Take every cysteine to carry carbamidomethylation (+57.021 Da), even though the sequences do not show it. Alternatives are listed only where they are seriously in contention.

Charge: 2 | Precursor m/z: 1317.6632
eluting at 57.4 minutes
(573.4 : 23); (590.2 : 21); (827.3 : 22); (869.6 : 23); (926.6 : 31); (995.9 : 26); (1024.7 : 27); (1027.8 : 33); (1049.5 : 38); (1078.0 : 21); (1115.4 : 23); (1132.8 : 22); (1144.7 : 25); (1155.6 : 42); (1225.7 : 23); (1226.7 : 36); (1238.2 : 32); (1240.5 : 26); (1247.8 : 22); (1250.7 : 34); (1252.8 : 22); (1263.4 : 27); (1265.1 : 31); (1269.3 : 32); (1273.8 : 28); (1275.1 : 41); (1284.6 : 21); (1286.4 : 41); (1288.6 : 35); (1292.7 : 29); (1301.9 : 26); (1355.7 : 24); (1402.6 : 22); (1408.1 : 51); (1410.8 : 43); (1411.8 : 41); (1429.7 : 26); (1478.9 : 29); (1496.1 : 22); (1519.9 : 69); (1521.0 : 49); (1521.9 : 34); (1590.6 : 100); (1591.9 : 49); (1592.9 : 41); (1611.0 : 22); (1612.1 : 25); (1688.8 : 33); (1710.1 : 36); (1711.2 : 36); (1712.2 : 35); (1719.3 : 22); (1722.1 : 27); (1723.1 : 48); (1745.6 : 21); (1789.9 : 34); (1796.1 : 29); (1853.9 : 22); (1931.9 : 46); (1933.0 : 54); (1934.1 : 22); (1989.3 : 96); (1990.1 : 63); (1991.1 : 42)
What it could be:
#1 AIANLYGPLMALNHMVQQDYFPK [very strong, 99%]
PTMs: none
Calculated monoisotopic mass: 2633.3134 Da
Explained intensity: 29%
Bond coverage: 9 of 22
From protein: Ran GTPase-activating protein 1 (RANGAP1, P46060)
Protein's organism: Homo sapiens
Measured neutral mass: 2633.312 Da
Order not shown by the fragments: A1-I2, A3-Y6, P8-L9, M10-A11, L12-N13, Q17-K23
Labelled peaks:
(573.4 : 23) "unknown"; (590.2 : 21) "unknown"; (827.3 : 22) "unknown"; (869.6 : 23) "unknown"; (926.6 : 31) "unknown"; (995.9 : 26) "unknown"; (1024.7 : 27) "y8"; (1027.8 : 33) "unknown"; (1049.5 : 38) "unknown"; (1078.0 : 21) "unknown"; (1115.4 : 23) "unknown"; (1132.8 : 22) "unknown"; (1144.7 : 25) "unknown"; (1155.6 : 42) "y9"; (1225.7 : 23) "y21++"; (1226.7 : 36) "unknown"; (1238.2 : 32) "unknown"; (1240.5 : 26) "unknown"; (1247.8 : 22) "unknown"; (1250.7 : 34) "unknown"; (1252.8 : 22) "unknown"; (1263.4 : 27) "unknown"; (1265.1 : 31) "unknown"; (1269.3 : 32) "unknown"; (1273.8 : 28) "unknown"; (1275.1 : 41) "unknown"; (1284.6 : 21) "unknown"; (1286.4 : 41) "unknown"; (1288.6 : 35) "unknown"; (1292.7 : 29) "y10"; (1301.9 : 26) "unknown"; (1355.7 : 24) "unknown"; (1402.6 : 22) "unknown"; (1408.1 : 51) "unknown"; (1410.8 : 43) "unknown"; (1411.8 : 41) "unknown"; (1429.7 : 26) "unknown"; (1478.9 : 29) "unknown"; (1496.1 : 22) "unknown"; (1519.9 : 69) "y12"; (1521.0 : 49) "y12 iso1"; (1521.9 : 34) "unknown"; (1590.6 : 100) "unknown"; (1591.9 : 49) "unknown"; (1592.9 : 41) "unknown"; (1611.0 : 22) "b15"; (1612.1 : 25) "b15 iso1"; (1688.8 : 33) "unknown"; (1710.1 : 36) "b16"; (1711.2 : 36) "b16 iso1"; (1712.2 : 35) "unknown"; (1719.3 : 22) "unknown"; (1722.1 : 27) "y14"; (1723.1 : 48) "unknown"; (1745.6 : 21) "unknown"; (1789.9 : 34) "unknown"; (1796.1 : 29) "unknown"; (1853.9 : 22) "unknown"; (1931.9 : 46) "y16"; (1933.0 : 54) "y16 iso1"; (1934.1 : 22) "unknown"; (1989.3 : 96) "y17"; (1990.1 : 63) "y17 iso1"; (1991.1 : 42) "unknown"

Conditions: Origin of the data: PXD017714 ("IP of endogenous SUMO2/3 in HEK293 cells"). Organism: Homo sapiens. Enzymatic digestion was performed using trypsin. The measurements used LTQ Orbitrap Elite as the mass spectrometer and CID for fragmentation. Fragments were measured at unit resolution, so match them within 0.5 m/z.